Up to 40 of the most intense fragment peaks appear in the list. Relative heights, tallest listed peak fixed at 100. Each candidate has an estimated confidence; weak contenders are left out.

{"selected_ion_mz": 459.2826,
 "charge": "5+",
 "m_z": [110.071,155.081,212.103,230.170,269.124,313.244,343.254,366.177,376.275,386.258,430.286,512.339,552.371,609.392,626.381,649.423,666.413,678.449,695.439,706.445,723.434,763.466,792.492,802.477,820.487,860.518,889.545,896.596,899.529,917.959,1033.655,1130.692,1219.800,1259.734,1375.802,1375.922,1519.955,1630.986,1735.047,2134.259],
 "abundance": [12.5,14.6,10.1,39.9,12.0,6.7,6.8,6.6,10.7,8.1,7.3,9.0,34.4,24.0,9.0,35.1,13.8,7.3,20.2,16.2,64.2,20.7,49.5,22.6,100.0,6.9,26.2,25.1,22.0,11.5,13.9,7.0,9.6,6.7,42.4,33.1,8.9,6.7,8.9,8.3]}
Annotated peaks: 376.275 y1; 896.596 y3; 1033.655 y4; 1519.955 y6; 1735.047 y8; 343.254 b1; 430.286 b2; 1130.692 b6; 1259.734 b7; 1630.986 y7-NH3; 110.071 immonium H; 230.170 tag ion
Match: (+229.16)-ISQSQK(+229.16)EHYK(+229.16)K(+229.16) (0.90)
PTMs: a TMT 6/10/11-plex tag on the N-terminus, a TMT 6/10/11-plex tag on K6, a TMT 6/10/11-plex tag on K10 and a TMT 6/10/11-plex tag on K11
Theoretical neutral mass: 2291.3773 Da
Precursor error: -0.3 ppm
Intensity explained: 19%
Protein match: Nucleolar transcription factor 1 (UBTF, P17480)
Location: 607-617
Protein's organism: Homo sapiens
Order not shown by the fragments: S4-Q5, Y9-K10

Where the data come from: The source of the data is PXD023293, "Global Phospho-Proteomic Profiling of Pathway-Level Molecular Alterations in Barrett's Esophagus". The sample is from Homo sapiens. Sample conditions: material: esophageal biopsy; multiplexed: Barrett's esophagus, paired adjacent normal and non-Barrett's control biopsies. Proteins were digested with trypsin. The data come from Q Exactive HF-X. The peak lists were processed by MaxQuant, which moves fragments of known charge to their 1+ m/z.